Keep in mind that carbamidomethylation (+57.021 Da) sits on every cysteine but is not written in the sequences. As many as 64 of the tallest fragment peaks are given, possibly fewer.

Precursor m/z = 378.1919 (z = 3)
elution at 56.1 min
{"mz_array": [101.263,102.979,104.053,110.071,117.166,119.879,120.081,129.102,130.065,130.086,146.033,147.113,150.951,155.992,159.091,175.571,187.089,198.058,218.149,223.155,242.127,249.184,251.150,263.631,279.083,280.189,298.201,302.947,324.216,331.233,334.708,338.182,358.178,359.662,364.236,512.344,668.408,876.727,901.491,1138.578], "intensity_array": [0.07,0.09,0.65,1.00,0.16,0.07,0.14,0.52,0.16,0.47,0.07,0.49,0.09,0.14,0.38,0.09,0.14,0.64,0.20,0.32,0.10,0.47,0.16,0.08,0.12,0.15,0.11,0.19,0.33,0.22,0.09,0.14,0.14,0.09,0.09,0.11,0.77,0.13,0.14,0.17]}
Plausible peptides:
1. M[+15.9949]MWSLHIAK | 55%
2. MM[+15.9949]WSLHIAK | 40%
The site of the modification is ambiguous.
Measured neutral mass: 1131.554 Da
Marked peaks (top candidate):
| m/z | ion |
|---|---|
| 104.053 | imm. M |
| 110.071 | imm. H |
| 129.102 | y1-H2O |
| 130.086 | y1-NH3 |
| 147.113 | y1 |
| 159.091 | imm. W |
| 218.149 | y2 |
| 223.155 | internal LH-CO |
| 251.150 | internal LH |
| 279.083 | b2 |
| 331.233 | y3 |
| 334.708 | y6++ |
| 338.182 | internal SLH |
| 364.236 | internal LHI |
| 668.408 | y6 |

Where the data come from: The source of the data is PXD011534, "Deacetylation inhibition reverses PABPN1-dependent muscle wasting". Source organism: Mus musculus. Recorded for this sample: genotype: PABPN1 knockdown (shRNA); extract: acetyl-lysine peptide enrichment. For digestion, trypsin was used. Analysis was carried out on Q Exactive.